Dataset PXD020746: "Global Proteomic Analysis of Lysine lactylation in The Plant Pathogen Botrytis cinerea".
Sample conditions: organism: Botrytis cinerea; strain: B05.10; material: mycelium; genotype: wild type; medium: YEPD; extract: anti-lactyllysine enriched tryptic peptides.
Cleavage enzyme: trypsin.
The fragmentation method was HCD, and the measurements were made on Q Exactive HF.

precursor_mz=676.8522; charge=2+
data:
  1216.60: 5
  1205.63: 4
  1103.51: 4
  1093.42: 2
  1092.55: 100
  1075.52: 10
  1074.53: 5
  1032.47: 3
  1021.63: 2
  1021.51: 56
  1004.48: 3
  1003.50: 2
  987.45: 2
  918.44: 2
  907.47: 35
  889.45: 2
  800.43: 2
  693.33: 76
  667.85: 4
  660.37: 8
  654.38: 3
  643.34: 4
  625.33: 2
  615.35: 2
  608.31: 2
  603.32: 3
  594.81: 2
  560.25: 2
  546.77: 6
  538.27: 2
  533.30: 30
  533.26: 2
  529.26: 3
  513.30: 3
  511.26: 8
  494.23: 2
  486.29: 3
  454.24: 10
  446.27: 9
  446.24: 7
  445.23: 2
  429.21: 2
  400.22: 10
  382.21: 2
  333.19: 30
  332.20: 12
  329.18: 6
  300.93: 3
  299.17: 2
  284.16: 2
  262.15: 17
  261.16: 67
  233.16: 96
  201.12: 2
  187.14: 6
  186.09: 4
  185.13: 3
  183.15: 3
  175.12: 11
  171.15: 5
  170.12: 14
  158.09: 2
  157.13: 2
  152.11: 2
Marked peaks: internal LA-CO 157.13, y1-NH3 158.09, y1 175.12, internal LA 185.13, internal AN 186.09, internal SI 201.12, a2 233.16, b2 261.16, y2 262.15, internal LAN 299.17, internal NK[hydroxyisobutyryl] 329.18, b3 332.20, y3 333.19, internal ANK[hydroxyisobutyryl] 400.22, b4-NH3 429.21, y7-H2O^2+ 445.23, b4 446.24, y4 446.27, y7^2+ 454.24, y8^2+ 511.26, internal LANK[hydroxyisobutyryl] 513.30, y5 533.30, y9-NH3^2+ 538.27, y9^2+ 546.77, internal ANK[hydroxyisobutyryl]C[Carbamidomethyl] 560.25, y10-NH3^2+ 594.81, y10^2+ 603.32, b5-NH3 643.34, b5 660.37, p-H2O^2+ 667.85, y6 693.33, y7-H2O 889.45, y7 907.47, b8-NH3 1003.50, y8-NH3 1004.48, y8 1021.51, b9-NH3 1074.53, y9-NH3 1075.52, y9 1092.55, y10 1205.63
Best hit: FLANK[hydroxyisobutyryl]C[Carbamidomethyl]SIASR
Certainty: very likely
Chemical formula: C58H97N17O18S | Calculated mass: 1351.6918 Da | Precursor error: -1.5 ppm | Cleavages seen: 10 of 10 | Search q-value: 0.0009 | Measured neutral mass: 1351.690 Da